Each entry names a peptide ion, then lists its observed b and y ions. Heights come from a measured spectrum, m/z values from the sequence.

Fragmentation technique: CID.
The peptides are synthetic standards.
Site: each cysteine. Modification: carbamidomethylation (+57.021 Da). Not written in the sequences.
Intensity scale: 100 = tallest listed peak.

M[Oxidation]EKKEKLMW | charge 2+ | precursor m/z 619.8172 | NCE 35
205.0972 9 y1
277.0853 8 b2
331.6625 2 b5++
336.1376 9 y2
353.6833 2 y5++
395.7100 3 b6++
405.1802 3 b3
417.7307 3 y6++
449.2217 5 y3
452.2520 6 b7++
481.7782 10 y7++
517.7723 100 b8++
533.2752 6 b4
546.2995 7 y8++
577.3167 8 y4
662.3178 3 b5
706.3593 7 y5
790.4128 6 b6
834.4542 9 y6
903.4968 15 b7
962.5492 7 y7
1034.5374 4 b8

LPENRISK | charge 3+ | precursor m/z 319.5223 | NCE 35
211.1441 3 b2
309.1901 8 y5++
340.1867 2 b3
373.7114 30 y6++
405.7271 1 b7++
422.2378 100 y7++

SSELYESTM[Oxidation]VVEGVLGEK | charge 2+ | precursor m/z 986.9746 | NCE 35
304.1139 2 b3
333.1768 33 y3
417.1980 6 b4
446.2609 67 y4
465.2687 2 y9++
538.7864 4 y10++
545.3293 12 y5
580.2613 19 b5
589.3103 1 y11++
602.3508 100 y6
697.3476 3 y13++
709.3039 27 b6
731.3934 94 y7
778.8793 10 y14++
796.3359 12 b7
830.4618 71 y8
835.4213 17 y15++
897.3836 12 b8
899.9426 7 y16++
929.5302 57 y9
943.4586 14 y17++
1044.4191 14 b9
1076.5657 34 y10
1143.4874 27 b10
1177.6133 36 y11
1242.5558 40 b11
1264.6454 57 y12
1371.5984 43 b12
1393.6879 55 y13
1428.6199 9 b13
1527.6884 32 b14
1556.7512 21 y14
1640.7723 24 b15
1669.8353 1 y15
1697.7938 3 b16
1826.8364 9 b17

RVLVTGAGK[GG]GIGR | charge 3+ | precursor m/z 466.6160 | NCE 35
173.1159 3 y3++
175.1190 7 y1
185.1341 2 b3++
232.1404 34 y2
256.1768 2 b2
285.1921 2 b5++
313.7029 4 b6++
322.6956 24 y5++
345.2245 12 y3
349.2214 5 b7++
351.2063 42 y6++
369.2609 18 b3
377.7321 3 b8++
386.7249 20 y7++
402.2459 100 y4
415.2356 17 y8++
498.8011 10 b9++
515.2936 2 y10++
527.3118 8 b10++
569.3770 29 b5
571.8356 2 y11++
583.8538 11 b11++
612.3646 8 b12++
621.3699 3 y12++
626.3984 38 b6
644.3839 11 y5
697.4355 44 b7
701.4053 28 y6
754.4570 14 b8
772.4424 8 y7
829.4639 5 y8
930.5115 1 y9

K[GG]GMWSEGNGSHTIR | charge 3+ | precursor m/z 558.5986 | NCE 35
175.1190 6 y1
216.1072 2 b3++
263.6584 11 y4++
288.2030 8 y2
300.1666 19 b2
307.1745 5 y5++
309.1469 1 b4++
335.6852 15 y6++
389.2507 26 y3
392.7067 9 y7++
417.1842 4 b6++
421.2174 55 y8++
431.2071 37 b3
445.6949 6 b7++
485.7387 57 y9++
502.7164 18 b8++
526.3096 36 y4
529.2547 75 y10++
531.2271 16 b9++
574.7431 3 b10++
613.3416 46 y5
617.2864 23 b4
622.2944 100 y11++
643.2726 10 b11++
670.3631 31 y6
687.8146 91 y12++
693.7964 4 b12++
704.3185 10 b5
716.3253 34 y13++
750.3384 9 b13++
784.4060 7 y7
833.3610 13 b6
841.4275 15 y8
890.3825 7 b7
970.4701 7 y9
1004.4254 4 b8
1057.5021 5 y10
1061.4469 2 b9
1148.4789 2 b10

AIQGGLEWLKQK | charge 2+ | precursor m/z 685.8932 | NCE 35
275.1714 22 y2
313.1870 13 b3
370.2085 8 b4
403.2664 32 y3
416.2398 3 y6++
427.2299 22 b5
472.7818 3 y7++
501.2926 7 y8++
516.3504 28 y4
529.8033 17 y9++
540.3140 30 b6
548.8111 13 b10++
593.8326 97 y10++
612.8404 18 b11++
650.3746 33 y11++
669.3566 57 b7
702.4297 38 y5
831.4723 37 y6
855.4359 23 b8
944.5564 18 y7
968.5200 40 b9
1001.5778 25 y8
1058.5994 100 y9
1096.6150 13 b10
1186.6578 18 y10
1224.6736 35 b11

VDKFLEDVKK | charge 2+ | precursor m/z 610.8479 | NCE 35
215.1026 2 b2
275.2078 4 y2
343.1976 7 b3
374.2762 23 y3
439.7527 3 y7++
473.7477 4 b8++
489.3031 19 y4
490.2660 28 b4
503.8002 100 y8++
537.7951 4 b9++
561.3137 22 y9++
603.3501 8 b5
618.3457 12 y5
731.4298 54 y6
732.3926 34 b6
847.4196 34 b7
878.4982 67 y7
946.4880 22 b8
1006.5931 6 y8
1074.5830 34 b9
1121.6201 2 y9

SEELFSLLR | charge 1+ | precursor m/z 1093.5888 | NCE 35
346.1245 4 b3
401.2871 2 y3
459.2086 7 b4
488.3191 4 y4
606.2770 4 b5
635.3875 4 y5
693.3090 3 b6
748.4716 81 y6
806.3931 4 b7
877.5142 100 y7
919.4771 2 b8
1006.5568 2 y8

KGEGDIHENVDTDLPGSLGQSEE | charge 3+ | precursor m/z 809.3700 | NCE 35
364.1351 2 y3
540.2595 2 b10++
549.2151 3 y5
597.7729 3 b11++
648.2968 2 b12++
662.2991 6 y6
705.8102 14 b13++
737.3577 3 b7
749.3312 2 y7
762.3522 100 b14++
839.3893 2 b16++
882.9054 9 b17++
903.4054 42 y9
939.4474 16 b18++
967.9581 3 b19++
970.4476 3 y18++
1016.4895 4 y10
1031.9874 20 b20++
1056.4718 1 y20++
1075.5034 13 b21++
1079.5116 3 b10
1131.5165 2 y11
1140.0248 12 b22++
1149.5039 8 y22++

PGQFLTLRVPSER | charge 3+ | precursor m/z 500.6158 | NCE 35
155.0815 3 b2
175.1190 4 y1
244.6268 1 y4++
283.1401 12 b3
372.2116 4 y6++
428.7536 7 y7++
430.2085 6 b4
457.2664 10 b8++
479.2774 18 y8++
488.2463 9 y4
506.8005 4 b9++
535.8195 43 y9++
543.2925 3 b5
587.3148 5 y5
609.3537 60 y10++
663.3643 6 b12++
673.3830 46 y11++
701.8937 100 y12++